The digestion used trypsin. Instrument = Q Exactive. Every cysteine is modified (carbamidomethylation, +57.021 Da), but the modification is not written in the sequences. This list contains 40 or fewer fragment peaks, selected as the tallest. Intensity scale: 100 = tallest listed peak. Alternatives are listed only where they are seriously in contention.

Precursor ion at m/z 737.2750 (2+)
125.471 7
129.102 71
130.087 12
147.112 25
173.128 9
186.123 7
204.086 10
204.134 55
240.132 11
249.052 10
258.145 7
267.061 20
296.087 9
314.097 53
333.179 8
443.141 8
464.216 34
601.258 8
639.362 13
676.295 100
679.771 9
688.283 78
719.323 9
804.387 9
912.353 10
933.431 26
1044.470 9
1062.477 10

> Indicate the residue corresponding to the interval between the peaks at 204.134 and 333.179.
The gap amounts to 129.045; the matching residue is glutamate (E) at residue mass 129.043.

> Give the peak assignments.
{"y1 +K": 147.112, "y2 +G": 204.134, "y3 +E": 333.179, "y4 +M": 464.216, "y6 +PD": 676.295, "y7 +K": 804.387, "y8 +E": 933.431, "y9 +E": 1062.477, "y1-H2O": 129.102, "y1-NH3": 130.087, "y2-H2O": 186.123, "y9-H2O": 1044.470, "b3-H3PO4": 314.097, "b4-H3PO4": 443.141, "b8-H3PO4": 912.353, "precursor-H3PO4 2+": 688.283, "int EK-H2O": 240.132, "int EK": 258.145}

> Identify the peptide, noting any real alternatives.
{"S(+79.97)DEEEKPDMEGK": 0.99}

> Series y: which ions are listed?
y1, y2, y3, y4, y6, y7, y8 and y9.

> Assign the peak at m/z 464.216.
The signal at m/z 464.216 corresponds to y4, namely the last 4 residues (MEGK), charge 1+.